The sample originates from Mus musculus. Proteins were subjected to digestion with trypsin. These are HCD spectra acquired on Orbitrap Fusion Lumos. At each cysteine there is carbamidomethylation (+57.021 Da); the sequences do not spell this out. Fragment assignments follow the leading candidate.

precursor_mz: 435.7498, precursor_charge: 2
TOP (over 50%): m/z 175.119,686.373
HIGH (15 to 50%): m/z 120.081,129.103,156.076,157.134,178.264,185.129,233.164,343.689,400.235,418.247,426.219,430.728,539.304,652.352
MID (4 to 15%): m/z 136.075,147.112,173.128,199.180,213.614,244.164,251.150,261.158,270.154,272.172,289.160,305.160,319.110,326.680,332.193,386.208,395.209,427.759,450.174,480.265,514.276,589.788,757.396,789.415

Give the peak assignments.
imm. F (120.081); a(2) (157.134); y(1) (175.119); b(2) (185.129); LF-CO internal (233.164); LH internal (251.150); LF internal (261.158); y(4)++ (270.154); y(2) (289.160); b(3) (332.193); y(5)++ (343.689); y(6)++ (400.235); y(3) (426.219); y(4) (539.304); y(5) (686.373)

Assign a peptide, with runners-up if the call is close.
ALFLHNR
How sure: confident, 99%

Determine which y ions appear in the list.
y1, y2, y3, y4, y5 and y6.

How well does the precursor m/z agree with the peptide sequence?
The error is -2.4 ppm relative to the theoretical m/z of 435.7509.

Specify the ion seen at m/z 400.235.
The annotation at m/z 400.235 is y(6)++, which stands for the last 6 residues (LFLHNR), charge 2+.